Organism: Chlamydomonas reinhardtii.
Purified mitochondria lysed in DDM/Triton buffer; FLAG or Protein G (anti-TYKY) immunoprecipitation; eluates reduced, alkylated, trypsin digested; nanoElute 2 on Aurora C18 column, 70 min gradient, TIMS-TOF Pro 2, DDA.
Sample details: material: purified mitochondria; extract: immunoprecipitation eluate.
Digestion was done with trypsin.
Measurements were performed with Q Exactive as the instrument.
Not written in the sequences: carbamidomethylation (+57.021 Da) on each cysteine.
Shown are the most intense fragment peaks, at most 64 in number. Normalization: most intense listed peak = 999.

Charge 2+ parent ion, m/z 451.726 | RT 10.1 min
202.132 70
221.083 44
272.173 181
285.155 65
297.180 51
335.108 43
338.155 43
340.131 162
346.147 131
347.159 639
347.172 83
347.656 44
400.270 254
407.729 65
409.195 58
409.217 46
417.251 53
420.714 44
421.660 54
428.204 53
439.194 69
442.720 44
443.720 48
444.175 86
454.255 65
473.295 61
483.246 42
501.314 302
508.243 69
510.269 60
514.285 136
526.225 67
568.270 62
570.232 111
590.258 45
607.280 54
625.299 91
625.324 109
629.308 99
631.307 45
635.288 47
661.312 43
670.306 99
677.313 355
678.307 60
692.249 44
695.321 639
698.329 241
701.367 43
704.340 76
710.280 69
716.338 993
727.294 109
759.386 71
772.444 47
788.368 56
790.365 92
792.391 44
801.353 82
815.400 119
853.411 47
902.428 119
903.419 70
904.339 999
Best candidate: SVSDHVMK (0.99)
PTMs: none | Chemical formula: C37H63N11O13S | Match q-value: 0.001 | Protein match: Uncharacterized protein (CHLRE_17g721300v5, A8J6F2) | Location: 87-94 | Measured neutral mass: 901.437 Da | Order not fixed by the main ion series: M7-K8
Ion assignments:
- 439.19: int VSDH
- 442.72: precursor-H2O²⁺
- 514.29: y4
- 526.23: b5
- 607.28: b6-H2O
- 625.30: b6
- 629.31: y5
- 698.33: y6-H2O
- 716.34: y6
- 815.40: y7